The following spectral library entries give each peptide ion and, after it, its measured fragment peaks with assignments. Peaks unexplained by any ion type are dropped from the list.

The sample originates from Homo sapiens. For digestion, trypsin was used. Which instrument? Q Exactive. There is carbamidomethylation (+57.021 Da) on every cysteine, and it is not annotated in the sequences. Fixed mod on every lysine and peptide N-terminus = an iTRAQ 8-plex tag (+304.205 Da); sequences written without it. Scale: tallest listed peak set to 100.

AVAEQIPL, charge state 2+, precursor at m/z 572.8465
```
101.071 (15) <immonium Q>
102.055 (8) <immonium E>
229.155 (100) <y2>
348.248 (1) <a1>
376.246 (43) <b1>
447.317 (4) <a2>
475.315 (34) <b2>
546.353 (24) <b3>
647.401 (2) <a4>
675.394 (26) <b4>
803.454 (39) <b5>
916.539 (2) <b6>
```
Confidence: strong, 95%